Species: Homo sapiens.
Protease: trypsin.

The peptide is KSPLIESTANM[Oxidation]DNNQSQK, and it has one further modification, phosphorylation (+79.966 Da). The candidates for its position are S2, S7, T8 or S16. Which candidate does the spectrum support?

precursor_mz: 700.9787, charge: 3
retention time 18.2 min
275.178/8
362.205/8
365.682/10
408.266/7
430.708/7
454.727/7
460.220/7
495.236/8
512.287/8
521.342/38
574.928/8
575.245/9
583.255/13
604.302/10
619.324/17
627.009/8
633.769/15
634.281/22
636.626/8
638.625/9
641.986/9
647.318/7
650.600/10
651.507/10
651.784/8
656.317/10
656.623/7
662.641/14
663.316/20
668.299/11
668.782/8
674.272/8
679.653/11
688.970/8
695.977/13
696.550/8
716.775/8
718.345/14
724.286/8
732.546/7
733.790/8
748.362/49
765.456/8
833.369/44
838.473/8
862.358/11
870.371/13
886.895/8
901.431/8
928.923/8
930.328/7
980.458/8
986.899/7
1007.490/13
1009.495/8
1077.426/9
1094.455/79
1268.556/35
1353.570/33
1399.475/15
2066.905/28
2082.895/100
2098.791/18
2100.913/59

On the basis of b5 at 619.324, b6 at 748.362 and y12 at 1353.570, the site that fits is S2, not S7. Evidence: b5 at 619.324, b6 at 748.362 and y12 at 1353.570. Fits S2. Does not fit T8. A fit to b6 at 748.362, y7 at 833.369 and y9 at 1094.455 is obtained with S2 and not with S16. The site of modification is S2; the peptide is KS[Phospho]PLIESTANM[Oxidation]DNNQSQK.

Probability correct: 99%
Identified fragments: 362.205 (y3), 365.682 (b6-H2O++), 408.266 (b4-H3PO4), 460.220 (b8-NH3++), 495.236 (b9-H2O++), 512.287 (b10-H3PO4++), 521.342 (b5-H3PO4), 583.255 (y10++), 604.302 (y5), 619.324 (b5), 633.769 (y11++), 668.782 (y12-NH3++), 679.653 (precursor-CH4SO+++), 718.345 (y6), 748.362 (b6), 833.369 (y7), 838.473 (b8-H3PO4), 870.371 (b15++), 928.923 (b17-H3PO4++), 1007.490 (b9), 1077.426 (y9-NH3), 1094.455 (y9), 1268.556 (b11), 1353.570 (y12)